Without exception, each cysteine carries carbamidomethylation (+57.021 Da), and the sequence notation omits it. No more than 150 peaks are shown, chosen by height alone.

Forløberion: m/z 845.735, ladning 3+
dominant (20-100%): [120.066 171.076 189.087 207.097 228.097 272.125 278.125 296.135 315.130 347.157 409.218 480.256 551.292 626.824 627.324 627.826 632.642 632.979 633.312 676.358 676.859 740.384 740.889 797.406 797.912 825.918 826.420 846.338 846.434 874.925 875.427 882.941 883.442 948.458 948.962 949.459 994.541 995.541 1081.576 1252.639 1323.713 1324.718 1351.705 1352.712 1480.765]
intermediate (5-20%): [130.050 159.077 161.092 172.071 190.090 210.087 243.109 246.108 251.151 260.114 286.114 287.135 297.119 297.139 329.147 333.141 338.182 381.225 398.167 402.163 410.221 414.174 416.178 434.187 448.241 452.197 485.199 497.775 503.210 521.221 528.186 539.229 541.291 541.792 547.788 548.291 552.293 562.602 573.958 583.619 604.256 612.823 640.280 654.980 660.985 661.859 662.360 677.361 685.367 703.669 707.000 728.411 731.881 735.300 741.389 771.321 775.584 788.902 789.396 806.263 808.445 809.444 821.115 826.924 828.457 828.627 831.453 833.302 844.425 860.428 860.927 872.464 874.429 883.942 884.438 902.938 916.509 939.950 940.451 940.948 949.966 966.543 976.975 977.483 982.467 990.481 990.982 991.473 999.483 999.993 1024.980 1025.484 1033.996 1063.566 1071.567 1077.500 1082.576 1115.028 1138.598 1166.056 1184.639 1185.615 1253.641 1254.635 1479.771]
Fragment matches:
y1: 120.066
b2: 159.077
internal-GN: 172.071
y2-H2O: 189.087
y2-H2O+i: 190.090
y2: 207.097
internal-SGT-H2O: 228.097
internal-QN: 243.109
internal-SGT: 246.108
internal-HL: 251.151
b3-H2O: 278.125
internal-NGN: 286.114
b3: 296.135
b3+i: 297.139
internal-TSSG: 333.141
internal-SHL: 338.182
y4-H2O: 347.157
a4: 381.225
b4: 409.218
b4+i: 410.221
internal-QNGN: 414.174
y5-H2O: 434.187
b9^2: 448.241
y5: 452.197
b5: 480.256
b10^2: 497.775
y6-H2O: 521.221
y6: 539.229
b11^2: 541.291
b11^2+i: 541.792
b6: 551.292
b6+i: 552.293
b13^2: 626.824
b13^2+i: 627.324
b13^2+2i: 627.826
y7: 640.280
b14^2: 676.358
b14^2+i: 676.859
b14^2+2i: 677.361
b15-NH3^2: 731.881
b15^2: 740.384
b15^2+i: 740.889
b15^2+2i: 741.389
y8: 771.321
b16-NH3^2: 788.902
b16^2: 797.406
b16^2+i: 797.912
b8: 808.445
b8+i: 809.444
b17^2: 825.918
b17^2+i: 826.420
b17^2+2i: 826.924
b18-NH3^2: 874.429
b18-NH3^2+i: 874.925
b18-NH3^2+2i: 875.427
b18^2: 882.941
b18^2+i: 883.442
b18^2+2i: 883.942
b18^2+3i: 884.438
b19-NH3^2: 939.950
b19-NH3^2+i: 940.451
b19-NH3^2+2i: 940.948
b19^2: 948.458
b19^2+i: 948.962
b19^2+2i: 949.459
b19^2+3i: 949.966
a10: 966.543
b20-NH3^2: 990.481
b20-NH3^2+i: 990.982
b10: 994.541
b10+i: 995.541
b21-NH3^2: 1033.996
b11-H2O: 1063.566
b22-NH3^2: 1077.500
b11: 1081.576
b11+i: 1082.576
b12: 1138.598
b13: 1252.639
b13+i: 1253.641
b13+2i: 1254.635
a14: 1323.713
a14+i: 1324.718
b14: 1351.705
b14+i: 1352.712
b15: 1479.771
b15+i: 1480.765
Best candidate: ASHLAATRSVSGNVQNGNMTSSGTST [very strong, 99%]
Formula: C99H167N35O41S
Cleavages seen: 21 of 25
Protein: Mediator of RNA polymerase II transcription subunit 11 (LOC113506954, A0A7E5WXN1)
Neutral mass: 2534.183 Da
Residues whose order the peaks leave open: A1-S2, T7-R8, S22-T24

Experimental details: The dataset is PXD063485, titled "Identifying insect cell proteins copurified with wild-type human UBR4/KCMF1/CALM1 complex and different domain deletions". The origin of the sample is Trichoplusia ni. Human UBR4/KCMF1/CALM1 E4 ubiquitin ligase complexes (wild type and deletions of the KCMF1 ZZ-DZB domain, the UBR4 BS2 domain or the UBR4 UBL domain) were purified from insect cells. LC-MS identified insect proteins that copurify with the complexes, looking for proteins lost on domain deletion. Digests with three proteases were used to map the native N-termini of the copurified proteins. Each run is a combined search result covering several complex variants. Recorded for this sample: strain: High Five cells; material: purified recombinant human UBR4/KCMF1/CALM1 complex with copurified insect proteins; extract: HisTrap affinity and size-exclusion purification. Enzyme: trypsin. The instrument in this experiment was Orbitrap Exploris 480; ions were fragmented by HCD.